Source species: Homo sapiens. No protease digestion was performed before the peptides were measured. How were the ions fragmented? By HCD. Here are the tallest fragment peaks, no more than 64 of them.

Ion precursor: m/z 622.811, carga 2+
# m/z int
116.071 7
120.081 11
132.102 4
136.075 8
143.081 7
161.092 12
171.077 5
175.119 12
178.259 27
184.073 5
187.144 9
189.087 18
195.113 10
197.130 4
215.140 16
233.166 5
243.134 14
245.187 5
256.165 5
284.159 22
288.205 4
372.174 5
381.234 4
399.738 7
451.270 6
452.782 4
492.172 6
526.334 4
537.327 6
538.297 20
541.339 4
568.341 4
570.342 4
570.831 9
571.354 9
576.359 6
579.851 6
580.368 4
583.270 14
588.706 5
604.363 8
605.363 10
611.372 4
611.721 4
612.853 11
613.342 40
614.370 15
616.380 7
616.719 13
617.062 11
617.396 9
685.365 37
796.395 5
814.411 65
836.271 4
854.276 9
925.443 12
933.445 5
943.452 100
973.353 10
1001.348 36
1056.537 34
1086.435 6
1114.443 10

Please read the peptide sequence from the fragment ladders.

Converting the precursor at m/z 622.811 (2+) to neutral mass gives 1243.607 Da.

Here is the y series, read from the C-terminus and starting from water plus a proton (19.018):
y1 175.119: +156.101 = R
y2 288.205: +113.086 = L/I
y3 451.270: +163.065 = Y
y4 538.297: +87.027 = S
y5 685.365: +147.068 = F
y6 814.411: +129.046 = E
y7 943.452: +129.041 = E
y8 1056.537: +113.085 = L/I
Whole peptide (MH+) minus the last y ion: 188.08 = a gap, perhaps G + M, or S + T

The steps fix [188.08 Da]LEEFSYLR, where a mass stands for residues that they leave open. Leu and Ile weigh the same, so both are written L.

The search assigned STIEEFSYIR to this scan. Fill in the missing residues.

188.08 = ST (calculated 188.080)
The whole peptide comes to 1243.608 Da, against 1243.607 measured.

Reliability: near certain, 99%
Annotation: 120.081 (imm F); 136.075 (imm Y); 161.092 (a2+); 171.077 (b2-H2O+); 175.119 (y1+); 187.144 (int. TI-CO); 189.087 (b2+); 197.130 (int. TI-H2O); 215.140 (int. TI); 243.134 (int. IE); 284.159 (b3-H2O+); 288.205 (y2+); 372.174 (int. IEE); 451.270 (y3+); 538.297 (y4+); 685.365 (y5+); 796.395 (y6-H2O+); 814.411 (y6+); 925.443 (y7-H2O+); 943.452 (y7+); 1056.537 (y8+)